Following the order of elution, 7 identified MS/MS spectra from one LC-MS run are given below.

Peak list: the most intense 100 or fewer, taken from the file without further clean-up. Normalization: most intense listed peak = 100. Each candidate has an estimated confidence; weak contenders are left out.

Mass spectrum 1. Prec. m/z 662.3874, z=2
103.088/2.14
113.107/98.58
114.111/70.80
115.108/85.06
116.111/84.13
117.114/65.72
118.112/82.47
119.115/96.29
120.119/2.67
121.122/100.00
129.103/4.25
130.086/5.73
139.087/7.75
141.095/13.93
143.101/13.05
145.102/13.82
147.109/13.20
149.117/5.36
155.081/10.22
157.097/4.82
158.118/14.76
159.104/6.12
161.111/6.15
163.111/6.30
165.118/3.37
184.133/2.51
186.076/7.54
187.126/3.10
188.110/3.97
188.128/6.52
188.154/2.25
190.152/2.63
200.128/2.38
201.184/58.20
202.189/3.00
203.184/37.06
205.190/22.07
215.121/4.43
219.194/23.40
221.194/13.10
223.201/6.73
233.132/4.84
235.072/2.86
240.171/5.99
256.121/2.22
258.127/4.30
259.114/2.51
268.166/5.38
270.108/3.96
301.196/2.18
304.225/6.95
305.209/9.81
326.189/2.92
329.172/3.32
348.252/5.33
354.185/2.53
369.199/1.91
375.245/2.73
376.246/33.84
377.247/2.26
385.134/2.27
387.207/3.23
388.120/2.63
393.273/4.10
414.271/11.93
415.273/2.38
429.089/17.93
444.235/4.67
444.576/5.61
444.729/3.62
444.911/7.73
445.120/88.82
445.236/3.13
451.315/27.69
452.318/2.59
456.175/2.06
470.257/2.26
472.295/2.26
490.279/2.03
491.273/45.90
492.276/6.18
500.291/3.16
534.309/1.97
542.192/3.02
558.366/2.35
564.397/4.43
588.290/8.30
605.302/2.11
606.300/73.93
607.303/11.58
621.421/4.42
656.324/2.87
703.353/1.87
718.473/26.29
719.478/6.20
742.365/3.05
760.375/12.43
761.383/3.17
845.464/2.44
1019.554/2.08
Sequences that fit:
* [iTRAQ8plex]-ADDPGIK[iTRAQ8plex] - very high
PTMs: an iTRAQ 8-plex tag on the N-terminus and an iTRAQ 8-plex tag on K7; Bond coverage: 6 of 6
Peaks accounted for:
  113.107 reporter
  114.111 reporter
  115.108 reporter
  116.111 reporter
  117.114 reporter
  118.112 reporter
  119.115 reporter
  120.119 reporter
  121.122 reporter
  268.166 internal PGI
  270.108 internal DPG
  305.209 cleaved tag
  348.252 a1
  376.246 b1
  377.247 b1 iso1
  385.134 internal DDPG
  451.315 y1
  452.318 y1 iso1
  491.273 b2
  492.276 b2 iso1
  564.397 y2
  588.290 b3-H2O
  606.300 b3
  607.303 b3 iso1
  621.421 y3
  703.353 b4
  718.473 y4
  719.478 y4 iso1
  742.365 b5-H2O
  760.375 b5
  761.383 b5 iso1

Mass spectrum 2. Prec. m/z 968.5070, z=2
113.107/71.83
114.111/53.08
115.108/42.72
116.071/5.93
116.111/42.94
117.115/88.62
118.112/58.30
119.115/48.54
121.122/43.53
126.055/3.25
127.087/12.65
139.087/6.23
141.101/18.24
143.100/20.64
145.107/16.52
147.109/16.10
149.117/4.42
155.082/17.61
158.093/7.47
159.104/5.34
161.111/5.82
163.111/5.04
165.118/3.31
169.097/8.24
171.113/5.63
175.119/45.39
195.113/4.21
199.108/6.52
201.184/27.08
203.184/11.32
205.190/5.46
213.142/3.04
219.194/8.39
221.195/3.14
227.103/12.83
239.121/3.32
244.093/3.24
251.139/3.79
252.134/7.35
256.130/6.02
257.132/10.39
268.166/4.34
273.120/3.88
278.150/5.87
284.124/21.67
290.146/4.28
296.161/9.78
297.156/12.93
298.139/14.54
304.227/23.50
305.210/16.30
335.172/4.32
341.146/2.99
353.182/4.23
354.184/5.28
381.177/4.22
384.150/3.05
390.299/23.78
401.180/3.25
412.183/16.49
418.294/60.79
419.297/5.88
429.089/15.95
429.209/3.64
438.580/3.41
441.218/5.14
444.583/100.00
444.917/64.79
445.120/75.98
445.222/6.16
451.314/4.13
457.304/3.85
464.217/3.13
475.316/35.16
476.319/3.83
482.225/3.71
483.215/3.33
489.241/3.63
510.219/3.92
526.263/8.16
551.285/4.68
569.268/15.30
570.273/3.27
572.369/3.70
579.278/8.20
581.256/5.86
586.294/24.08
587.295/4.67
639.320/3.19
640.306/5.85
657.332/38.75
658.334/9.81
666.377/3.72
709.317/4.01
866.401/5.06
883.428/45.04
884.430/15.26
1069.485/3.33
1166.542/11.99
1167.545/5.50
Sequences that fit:
* [iTRAQ8plex]-LGPPTPGEPEAPAQDR - very high
PTMs: an iTRAQ 8-plex tag on the N-terminus; Bond coverage: 11 of 15
Peaks accounted for:
  113.107 reporter
  114.111 reporter
  115.108 reporter
  116.111 reporter
  117.115 reporter
  118.112 reporter
  119.115 reporter
  121.122 reporter
  158.093 y1-NH3
  175.119 y1
  252.134 internal GPP
  256.130 internal TPG
  273.120 y2-NH3
  278.150 internal PPT-H2O
  284.124 internal PGE
  290.146 y2
  296.161 internal PPT
  297.156 internal PAQ
  298.139 internal PEA
  305.210 cleaved tag
  353.182 internal GPPT
  381.177 internal PGEP
  390.299 a1
  401.180 y3-NH3
  412.183 internal PAQD
  418.294 b1
  419.297 b1 iso1
  457.304 b2-H2O
  475.316 b2
  476.319 b2 iso1
  482.225 internal PTPGE
  489.241 y4
  510.219 internal PGEPE
  569.268 y5-NH3
  570.273 y5-NH3 iso1
  572.369 b3
  579.278 internal PPTPGE
  581.256 internal PGEPEA
  586.294 y5
  587.295 y5 iso1
  639.320 y6-H2O
  640.306 y6-NH3
  657.332 y6
  658.334 y6 iso1
  866.401 y8-NH3
  883.428 y8
  884.430 y8 iso1
  1069.485 y10
  1166.542 y11
  1167.545 y11 iso1

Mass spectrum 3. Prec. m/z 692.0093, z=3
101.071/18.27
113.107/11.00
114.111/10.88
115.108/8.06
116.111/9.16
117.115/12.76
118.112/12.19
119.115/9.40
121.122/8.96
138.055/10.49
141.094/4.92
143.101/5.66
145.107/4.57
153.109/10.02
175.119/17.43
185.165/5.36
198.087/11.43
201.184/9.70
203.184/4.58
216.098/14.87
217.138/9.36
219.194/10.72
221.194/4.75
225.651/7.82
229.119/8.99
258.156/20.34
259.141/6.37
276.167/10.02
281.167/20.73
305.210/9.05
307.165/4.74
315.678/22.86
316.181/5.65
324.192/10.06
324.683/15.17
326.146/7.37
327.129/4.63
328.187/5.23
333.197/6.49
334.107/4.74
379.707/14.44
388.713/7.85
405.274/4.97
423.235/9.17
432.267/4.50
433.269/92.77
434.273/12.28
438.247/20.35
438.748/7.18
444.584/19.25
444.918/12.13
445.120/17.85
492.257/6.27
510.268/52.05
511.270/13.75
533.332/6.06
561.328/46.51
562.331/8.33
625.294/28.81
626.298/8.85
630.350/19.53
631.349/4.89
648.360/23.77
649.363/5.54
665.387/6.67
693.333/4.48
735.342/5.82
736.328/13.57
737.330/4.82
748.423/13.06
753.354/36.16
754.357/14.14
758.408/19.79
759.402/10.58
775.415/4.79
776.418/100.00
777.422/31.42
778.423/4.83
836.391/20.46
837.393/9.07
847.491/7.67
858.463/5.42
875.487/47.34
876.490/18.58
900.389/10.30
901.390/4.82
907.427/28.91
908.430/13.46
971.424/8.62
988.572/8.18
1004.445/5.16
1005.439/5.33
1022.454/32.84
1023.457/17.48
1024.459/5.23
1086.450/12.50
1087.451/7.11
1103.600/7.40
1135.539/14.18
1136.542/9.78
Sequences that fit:
* [iTRAQ8plex]-QQSQVLDAM[Oxidation]QDSFTR - very high
PTMs: an iTRAQ 8-plex tag on the N-terminus and oxidation on M9; Bond coverage: 14 of 14
Peaks accounted for:
  101.071 immonium Q
  113.107 reporter
  114.111 reporter
  115.108 reporter
  116.111 reporter
  117.115 reporter
  118.112 reporter
  119.115 reporter
  121.122 reporter
  175.119 y1
  198.087 internal QS-H2O
  216.098 internal QS
  229.119 internal LD
  258.156 y2-H2O
  259.141 y2-NH3
  276.167 y2
  305.210 cleaved tag
  328.187 internal VLD
  334.107 internal DAM[Oxidation]
  405.274 a1
  423.235 y3
  433.269 b1
  434.273 b1 iso1
  492.257 y4-H2O
  510.268 y4
  511.270 y4 iso1
  533.332 a2
  561.328 b2
  562.331 b2 iso1
  625.294 y5
  626.298 y5 iso1
  630.350 b3-H2O
  631.349 b3-H2O iso1
  648.360 b3
  649.363 b3 iso1
  735.342 y6-H2O
  736.328 y6-NH3
  737.330 y6-NH3 iso1
  748.423 a4
  753.354 y6
  754.357 y6 iso1
  758.408 b4-H2O
  759.402 b4-H2O iso1
  776.418 b4
  777.422 b4 iso1
  778.423 b4 iso2
  836.391 y7-CH4SO
  837.393 y7-CH4SO iso1
  847.491 a5
  858.463 b5-NH3
  875.487 b5
  876.490 b5 iso1
  900.389 y7
  901.390 y7 iso1
  907.427 y8-CH4SO
  908.430 y8-CH4SO iso1
  971.424 y8
  988.572 b6
  1022.454 y9-CH4SO
  1023.457 y9-CH4SO iso1
  1024.459 y9-CH4SO iso2
  1086.450 y9
  1087.451 y9 iso1
  1103.600 b7
  1135.539 y10-CH4SO
  1136.542 y10-CH4SO iso1

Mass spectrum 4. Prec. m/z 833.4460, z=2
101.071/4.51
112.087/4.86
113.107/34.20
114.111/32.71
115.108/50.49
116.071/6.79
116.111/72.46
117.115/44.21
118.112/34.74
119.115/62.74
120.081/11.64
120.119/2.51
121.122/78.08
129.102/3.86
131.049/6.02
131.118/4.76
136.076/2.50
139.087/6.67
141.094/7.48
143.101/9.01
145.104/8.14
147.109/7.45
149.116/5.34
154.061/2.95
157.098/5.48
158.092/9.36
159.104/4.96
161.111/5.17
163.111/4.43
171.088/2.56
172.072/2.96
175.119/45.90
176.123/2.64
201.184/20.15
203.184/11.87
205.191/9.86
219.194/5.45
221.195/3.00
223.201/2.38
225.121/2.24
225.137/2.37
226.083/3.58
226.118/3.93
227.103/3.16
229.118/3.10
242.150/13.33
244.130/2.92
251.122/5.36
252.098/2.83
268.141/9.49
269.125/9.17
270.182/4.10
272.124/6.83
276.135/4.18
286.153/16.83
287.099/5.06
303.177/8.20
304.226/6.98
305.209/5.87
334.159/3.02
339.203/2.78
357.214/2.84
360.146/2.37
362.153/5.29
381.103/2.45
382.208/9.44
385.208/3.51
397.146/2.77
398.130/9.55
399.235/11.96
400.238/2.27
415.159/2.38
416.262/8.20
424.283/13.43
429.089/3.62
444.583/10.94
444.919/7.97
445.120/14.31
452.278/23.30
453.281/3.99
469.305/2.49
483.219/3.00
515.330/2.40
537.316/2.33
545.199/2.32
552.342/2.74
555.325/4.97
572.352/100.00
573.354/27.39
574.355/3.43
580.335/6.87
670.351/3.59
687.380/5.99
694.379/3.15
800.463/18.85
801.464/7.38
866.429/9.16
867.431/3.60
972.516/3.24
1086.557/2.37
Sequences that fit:
* [iTRAQ8plex]-FQNGDIDGVLQR - very high
PTMs: an iTRAQ 8-plex tag on the N-terminus; Bond coverage: 10 of 11
Peaks accounted for:
  101.071 immonium Q
  112.087 immonium R-NH3
  113.107 reporter
  114.111 reporter
  115.108 reporter
  116.111 reporter
  117.115 reporter
  118.112 reporter
  119.115 reporter
  120.119 reporter
  121.122 reporter
  129.102 internal GV-CO
  157.098 internal GV
  158.092 y1-NH3
  172.072 internal NG
  175.119 y1
  176.123 y1 iso1
  229.118 internal DI
  242.150 internal LQ
  270.182 internal GVL
  272.124 internal DGV
  286.153 y2-NH3
  287.099 internal NGD
  303.177 y2
  305.209 cleaved tag
  385.208 internal IDGV
  399.235 y3-NH3
  400.238 y3-NH3 iso1
  415.159 internal QNGD
  416.262 y3
  424.283 a1
  452.278 b1
  453.281 b1 iso1
  515.330 y4
  552.342 a2
  555.325 y5-NH3
  572.352 y5
  573.354 y5 iso1
  574.355 y5 iso2
  580.335 b2
  670.351 y6-NH3
  687.380 y6
  694.379 b3
  800.463 y7
  801.464 y7 iso1
  866.429 b5
  867.431 b5 iso1
  972.516 y9
  1086.557 y10

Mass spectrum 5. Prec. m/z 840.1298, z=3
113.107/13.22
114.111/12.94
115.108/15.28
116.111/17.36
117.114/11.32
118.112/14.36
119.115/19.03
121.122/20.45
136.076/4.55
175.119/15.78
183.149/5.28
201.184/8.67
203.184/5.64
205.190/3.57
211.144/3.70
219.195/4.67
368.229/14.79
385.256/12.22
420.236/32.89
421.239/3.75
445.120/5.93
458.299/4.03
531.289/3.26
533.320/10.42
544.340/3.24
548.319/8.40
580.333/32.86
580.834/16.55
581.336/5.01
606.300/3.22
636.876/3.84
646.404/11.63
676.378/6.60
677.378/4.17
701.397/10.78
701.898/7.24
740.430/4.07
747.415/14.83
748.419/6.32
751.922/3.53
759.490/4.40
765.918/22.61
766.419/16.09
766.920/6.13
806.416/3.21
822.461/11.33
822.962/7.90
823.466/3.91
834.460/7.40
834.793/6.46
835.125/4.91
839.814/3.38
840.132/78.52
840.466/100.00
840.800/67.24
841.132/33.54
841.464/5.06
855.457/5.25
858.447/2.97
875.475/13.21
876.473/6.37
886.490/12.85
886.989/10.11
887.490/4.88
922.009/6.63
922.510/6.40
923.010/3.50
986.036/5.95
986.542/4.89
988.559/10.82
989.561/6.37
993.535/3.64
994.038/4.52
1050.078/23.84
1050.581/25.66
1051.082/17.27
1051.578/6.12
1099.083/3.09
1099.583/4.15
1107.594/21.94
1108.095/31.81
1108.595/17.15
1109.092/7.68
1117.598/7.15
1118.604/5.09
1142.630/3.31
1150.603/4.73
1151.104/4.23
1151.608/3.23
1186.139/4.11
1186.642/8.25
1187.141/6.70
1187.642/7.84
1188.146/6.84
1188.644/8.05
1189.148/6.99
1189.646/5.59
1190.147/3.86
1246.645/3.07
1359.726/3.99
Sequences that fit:
* [iTRAQ8plex]-DIILREDLEELQAQYPIR - very high
PTMs: an iTRAQ 8-plex tag on the N-terminus; Bond coverage: 15 of 17
Peaks accounted for:
  113.107 reporter
  114.111 reporter
  115.108 reporter
  116.111 reporter
  117.114 reporter
  118.112 reporter
  119.115 reporter
  121.122 reporter
  136.076 immonium Y
  175.119 y1
  183.149 internal PI-CO
  211.144 internal PI
  368.229 y3-NH3
  385.256 y3
  420.236 b1
  421.239 b1 iso1
  458.299 b5^2
  531.289 y4-NH3
  533.320 b2
  548.319 y4
  580.333 b7^2
  580.834 b7^2 iso1
  581.336 b7^2 iso2
  636.876 b8^2
  646.404 b3
  676.378 y5
  677.378 y5 iso1
  701.397 b9^2
  701.898 b9^2 iso1
  747.415 y6
  748.419 y6 iso1
  759.490 b4
  765.918 b10^2
  766.419 b10^2 iso1
  766.920 b10^2 iso2
  822.461 b11^2
  822.962 b11^2 iso1
  823.466 b11^2 iso2
  834.460 precursor-NH3^3
  834.793 precursor-NH3^3 iso1
  835.125 precursor-NH3^3 iso2
  840.132 precursor^3
  840.466 precursor^3 iso1
  840.800 precursor^3 iso2
  841.132 precursor^3 iso3
  858.447 y7-NH3
  875.475 y7
  876.473 y7 iso1
  886.490 b12^2
  886.989 b12^2 iso1
  887.490 b12^2 iso2
  922.009 b13^2
  922.510 b13^2 iso1
  923.010 b13^2 iso2
  986.036 b14^2
  986.542 b14^2 iso1
  988.559 y8
  989.561 y8 iso1
  993.535 y16^2
  994.038 y16^2 iso1
  1050.078 y17^2
  1050.581 y17^2 iso1
  1051.082 y17^2 iso2
  1051.578 y17^2 iso3
  1117.598 y9
  1118.604 y9 iso1
  1142.630 b7-NH3
  1246.645 y10
  1359.726 y11

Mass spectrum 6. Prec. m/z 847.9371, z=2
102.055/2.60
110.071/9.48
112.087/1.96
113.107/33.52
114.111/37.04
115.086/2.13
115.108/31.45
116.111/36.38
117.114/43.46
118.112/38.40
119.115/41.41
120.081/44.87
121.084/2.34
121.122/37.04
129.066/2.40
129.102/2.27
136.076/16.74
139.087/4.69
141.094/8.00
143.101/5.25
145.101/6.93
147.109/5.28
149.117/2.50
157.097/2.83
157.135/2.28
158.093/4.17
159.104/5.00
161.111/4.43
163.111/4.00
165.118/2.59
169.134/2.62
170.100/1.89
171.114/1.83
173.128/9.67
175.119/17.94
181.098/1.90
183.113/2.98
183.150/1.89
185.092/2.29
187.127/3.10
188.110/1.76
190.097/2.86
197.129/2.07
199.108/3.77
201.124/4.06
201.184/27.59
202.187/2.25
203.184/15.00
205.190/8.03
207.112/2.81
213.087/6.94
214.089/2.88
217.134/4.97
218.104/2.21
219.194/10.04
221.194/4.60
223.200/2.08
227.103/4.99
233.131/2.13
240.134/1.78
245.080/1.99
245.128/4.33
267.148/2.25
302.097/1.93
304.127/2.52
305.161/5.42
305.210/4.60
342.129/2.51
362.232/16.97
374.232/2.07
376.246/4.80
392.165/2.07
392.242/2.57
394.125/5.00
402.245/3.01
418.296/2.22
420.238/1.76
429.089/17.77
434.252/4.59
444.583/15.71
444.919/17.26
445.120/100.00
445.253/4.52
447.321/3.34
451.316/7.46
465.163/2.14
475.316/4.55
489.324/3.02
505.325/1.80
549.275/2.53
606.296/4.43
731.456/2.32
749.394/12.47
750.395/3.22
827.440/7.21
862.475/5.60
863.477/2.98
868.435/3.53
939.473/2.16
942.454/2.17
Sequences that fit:
* [iTRAQ8plex]-GIYDDAISSFFR - high
PTMs: an iTRAQ 8-plex tag on the N-terminus; Bond coverage: 5 of 11
Peaks accounted for:
  112.087 immonium R-NH3
  113.107 reporter
  114.111 reporter
  115.108 reporter
  116.111 reporter
  117.114 reporter
  118.112 reporter
  119.115 reporter
  121.122 reporter
  136.076 immonium Y
  158.093 y1-NH3
  175.119 y1
  305.161 y2-NH3
  305.210 cleaved tag
  362.232 b1
  447.321 a2
  475.316 b2
  827.440 y7
  868.435 b5
  939.473 b6

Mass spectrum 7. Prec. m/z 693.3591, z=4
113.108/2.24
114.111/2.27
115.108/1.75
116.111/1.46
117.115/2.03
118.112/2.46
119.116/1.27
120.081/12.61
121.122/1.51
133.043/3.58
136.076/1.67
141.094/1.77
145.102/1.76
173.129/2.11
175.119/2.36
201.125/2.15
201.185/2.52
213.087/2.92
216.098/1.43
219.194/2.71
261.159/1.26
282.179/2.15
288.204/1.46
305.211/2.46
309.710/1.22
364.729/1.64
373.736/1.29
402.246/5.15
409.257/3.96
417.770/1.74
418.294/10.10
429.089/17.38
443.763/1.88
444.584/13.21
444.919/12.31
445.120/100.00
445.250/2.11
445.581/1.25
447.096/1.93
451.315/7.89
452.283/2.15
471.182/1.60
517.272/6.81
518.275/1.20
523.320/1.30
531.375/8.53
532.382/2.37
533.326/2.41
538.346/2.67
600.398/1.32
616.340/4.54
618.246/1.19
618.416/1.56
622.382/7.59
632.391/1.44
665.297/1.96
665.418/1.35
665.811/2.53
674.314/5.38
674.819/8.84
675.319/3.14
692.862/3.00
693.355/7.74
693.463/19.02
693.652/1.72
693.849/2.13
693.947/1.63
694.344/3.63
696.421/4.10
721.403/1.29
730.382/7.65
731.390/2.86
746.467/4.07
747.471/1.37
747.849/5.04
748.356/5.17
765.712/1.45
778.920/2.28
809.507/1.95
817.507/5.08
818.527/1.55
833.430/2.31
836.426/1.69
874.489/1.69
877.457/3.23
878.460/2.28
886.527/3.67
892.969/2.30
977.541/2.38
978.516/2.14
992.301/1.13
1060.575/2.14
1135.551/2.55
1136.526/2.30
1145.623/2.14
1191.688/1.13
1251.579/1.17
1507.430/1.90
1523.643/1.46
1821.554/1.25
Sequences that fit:
* [iTRAQ8plex]-LISQAC[Carbamidomethyl]VSIFPDSGNFNVDNIR - very high
PTMs: an iTRAQ 8-plex tag on the N-terminus and carbamidomethylation on C6; Bond coverage: 16 of 21
Peaks accounted for:
  113.108 reporter
  114.111 reporter
  115.108 reporter
  116.111 reporter
  117.115 reporter
  118.112 reporter
  119.116 reporter
  121.122 reporter
  133.043 immonium C(cam)
  175.119 y1
  288.204 y2
  305.211 cleaved tag
  402.246 y3
  418.294 b1
  445.250 internal SIFP
  471.182 internal PDSGN
  517.272 y4
  518.275 y4 iso1
  531.375 b2
  532.382 b2 iso1
  600.398 b3-H2O
  616.340 y5
  618.246 internal PDSGNF
  618.416 b3
  665.811 y12-NH3^2
  674.314 y12^2
  674.819 y12^2 iso1
  675.319 y12^2 iso2
  693.355 precursor^4
  730.382 y6
  731.390 y6 iso1
  746.467 b4
  747.471 b4 iso1
  747.849 y13^2
  748.356 y13^2 iso1
  817.507 b5
  877.457 y7
  878.460 y7 iso1
  977.541 b6
  1135.551 y10
  1145.623 b8-H2O

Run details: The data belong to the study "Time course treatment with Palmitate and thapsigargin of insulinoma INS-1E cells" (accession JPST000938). organism=Rattus rattus. The proteins had been digested by trypsin. The peptide ions were fragmented by HCD; the mass spectrometer was LTQ Orbitrap Velos.